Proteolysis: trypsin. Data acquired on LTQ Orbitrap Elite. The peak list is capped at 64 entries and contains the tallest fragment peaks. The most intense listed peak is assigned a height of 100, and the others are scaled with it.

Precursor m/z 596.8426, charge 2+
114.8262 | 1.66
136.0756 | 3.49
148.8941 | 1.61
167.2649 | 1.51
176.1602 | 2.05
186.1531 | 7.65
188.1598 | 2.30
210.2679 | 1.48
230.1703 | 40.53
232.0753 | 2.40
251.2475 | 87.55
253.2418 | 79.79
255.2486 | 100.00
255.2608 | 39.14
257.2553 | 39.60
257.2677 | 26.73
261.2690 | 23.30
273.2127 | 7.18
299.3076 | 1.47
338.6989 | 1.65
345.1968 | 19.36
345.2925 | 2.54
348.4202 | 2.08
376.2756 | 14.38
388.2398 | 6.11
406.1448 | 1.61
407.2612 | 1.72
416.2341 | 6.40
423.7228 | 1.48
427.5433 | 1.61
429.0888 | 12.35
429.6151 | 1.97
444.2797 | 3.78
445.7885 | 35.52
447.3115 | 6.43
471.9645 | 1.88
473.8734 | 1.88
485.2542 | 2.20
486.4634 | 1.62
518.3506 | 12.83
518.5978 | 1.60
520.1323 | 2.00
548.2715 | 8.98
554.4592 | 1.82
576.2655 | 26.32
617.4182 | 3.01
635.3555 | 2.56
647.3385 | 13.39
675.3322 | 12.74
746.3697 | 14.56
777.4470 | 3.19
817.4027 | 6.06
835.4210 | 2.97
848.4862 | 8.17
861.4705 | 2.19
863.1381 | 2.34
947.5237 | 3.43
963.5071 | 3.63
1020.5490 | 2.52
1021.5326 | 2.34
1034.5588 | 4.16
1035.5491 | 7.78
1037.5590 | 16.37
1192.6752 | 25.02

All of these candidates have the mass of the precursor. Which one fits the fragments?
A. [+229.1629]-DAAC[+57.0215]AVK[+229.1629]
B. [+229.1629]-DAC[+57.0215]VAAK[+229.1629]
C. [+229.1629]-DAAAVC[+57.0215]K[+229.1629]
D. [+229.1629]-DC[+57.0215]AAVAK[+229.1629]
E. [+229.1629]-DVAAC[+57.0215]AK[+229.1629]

Answer B: [+229.1629]-DAC[+57.0215]VAAK[+229.1629]. Matched b and y ions stand at 6 for A, 12 for B, 6 for C, 8 for D and 6 for E.

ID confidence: very high, 99%
Fragment ions: 230.1703: whole tag, 345.1968: b1, 376.2756: y1, 388.2398: a2, 416.2341: b2, 447.3115: y2, 518.3506: y3, 548.2715: a3, 576.2655: b3, 617.4182: y4, 647.3385: a4, 675.3322: b4, 746.3697: b5, 777.4470: y5, 817.4027: b6, 848.4862: y6, 1192.6752: prec